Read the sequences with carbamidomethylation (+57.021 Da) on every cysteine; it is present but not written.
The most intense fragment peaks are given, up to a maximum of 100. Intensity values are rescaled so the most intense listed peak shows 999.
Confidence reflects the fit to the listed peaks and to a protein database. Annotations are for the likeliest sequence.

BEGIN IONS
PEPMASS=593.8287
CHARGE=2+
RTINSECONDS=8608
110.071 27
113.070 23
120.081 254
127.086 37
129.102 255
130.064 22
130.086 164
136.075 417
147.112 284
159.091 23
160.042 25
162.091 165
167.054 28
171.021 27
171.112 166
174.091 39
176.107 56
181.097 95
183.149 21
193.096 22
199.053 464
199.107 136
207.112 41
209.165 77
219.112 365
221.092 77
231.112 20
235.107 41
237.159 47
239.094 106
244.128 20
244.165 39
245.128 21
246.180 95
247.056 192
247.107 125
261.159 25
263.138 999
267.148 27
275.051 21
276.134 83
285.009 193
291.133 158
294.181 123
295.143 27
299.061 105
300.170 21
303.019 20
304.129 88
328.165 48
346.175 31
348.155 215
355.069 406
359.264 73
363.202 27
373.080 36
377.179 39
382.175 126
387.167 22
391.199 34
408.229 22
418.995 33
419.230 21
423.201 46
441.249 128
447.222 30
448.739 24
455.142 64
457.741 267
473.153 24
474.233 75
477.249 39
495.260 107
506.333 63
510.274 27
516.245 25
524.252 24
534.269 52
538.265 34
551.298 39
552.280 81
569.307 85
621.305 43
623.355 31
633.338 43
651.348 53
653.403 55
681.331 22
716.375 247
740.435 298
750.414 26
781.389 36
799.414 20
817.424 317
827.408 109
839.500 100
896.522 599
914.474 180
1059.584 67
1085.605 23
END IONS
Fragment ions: y1 +K = 147.112 | y2 +V = 246.180 | y3 +L = 359.264 | y4 +F = 506.333 | y5 +F = 653.403 | y6 +S = 740.435 | y7 +V = 839.500 | y8 +G = 896.522 | y9 +Y = 1059.584 | b2 +[+26.0157]-TY = 291.133 | b3 +G = 348.155 | b4 +V = 447.222 | y1-H2O = 129.102 | y1-NH3 = 130.086 | b5-H2O = 516.245 | a2 = 263.138 | a4 = 419.230 | int(GVS) = 244.128 | int(SFF) = 382.175 | int(GVSF) = 391.199 | int(FFL) = 408.229 | int(SFFL) = 495.260 | F immonium = 120.081 | Y immonium = 136.075
Putative IDs:
#1 [+26.0157]-TYGVSFFLVK (80%)
#2 something else (20%)

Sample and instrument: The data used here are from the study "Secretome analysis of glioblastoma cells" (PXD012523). The sample under study is from Homo sapiens. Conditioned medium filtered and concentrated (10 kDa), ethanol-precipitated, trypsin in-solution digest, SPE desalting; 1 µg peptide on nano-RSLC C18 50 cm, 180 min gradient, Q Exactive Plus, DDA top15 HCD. The protease used was trypsin.